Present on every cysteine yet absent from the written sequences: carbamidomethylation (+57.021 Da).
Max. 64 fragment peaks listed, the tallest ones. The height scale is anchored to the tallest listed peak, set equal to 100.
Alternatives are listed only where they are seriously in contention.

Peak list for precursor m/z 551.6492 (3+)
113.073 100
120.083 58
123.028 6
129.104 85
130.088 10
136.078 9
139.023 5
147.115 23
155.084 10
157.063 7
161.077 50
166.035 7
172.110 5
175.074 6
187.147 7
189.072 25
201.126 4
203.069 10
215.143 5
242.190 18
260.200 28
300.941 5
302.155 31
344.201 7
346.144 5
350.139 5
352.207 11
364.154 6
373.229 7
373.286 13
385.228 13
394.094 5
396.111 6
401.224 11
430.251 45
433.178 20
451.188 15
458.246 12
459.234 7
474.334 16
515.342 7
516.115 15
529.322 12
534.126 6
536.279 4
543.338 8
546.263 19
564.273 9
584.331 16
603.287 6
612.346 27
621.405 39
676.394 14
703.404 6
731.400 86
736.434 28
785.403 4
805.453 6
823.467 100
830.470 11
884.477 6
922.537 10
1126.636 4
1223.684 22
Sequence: GMIKPGFVSDFTILK
Est. probability: 99%
Calculated monoisotopic mass: 1651.9008 Da | Precursor error: +15.1 ppm | Bond coverage: 13 of 14 | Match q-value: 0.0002 | Precursor neutral mass: 1651.926 Da
Explained peaks: 120.08 immonium F; 129.10 y1-18; 130.09 y1-17; 147.12 y1; 155.08 internal PG; 161.08 a2; 175.07 internal SD-28; 187.15 y3^2; 189.07 b2; 203.07 internal SD; 215.14 internal TI; 242.19 y2-18; 260.20 y2; 302.16 b3; 346.14 internal DFT-18; 350.14 internal SDF; 364.15 internal DFT; 373.29 y3; 401.22 internal PGFV; 430.25 b4; 451.19 internal SDFT; 474.33 y4; 584.33 b6; 603.29 internal PGFVSD; 612.35 y11^2; 621.41 y5; 676.39 y12^2; 703.40 a7; 731.40 b7; 736.43 y6; 805.45 y7-18; 823.47 y7; 830.47 b8; 922.54 y8; 1126.64 y10; 1223.68 y11

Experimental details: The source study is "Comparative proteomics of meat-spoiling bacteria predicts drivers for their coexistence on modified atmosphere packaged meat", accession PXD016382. Conditions of this sample: material: bacterial cells; medium: meat simulation medium; time: exponential growth phase. Proteins were subjected to digestion with trypsin. Instrument: Q Exactive HF-X; fragmentation: HCD.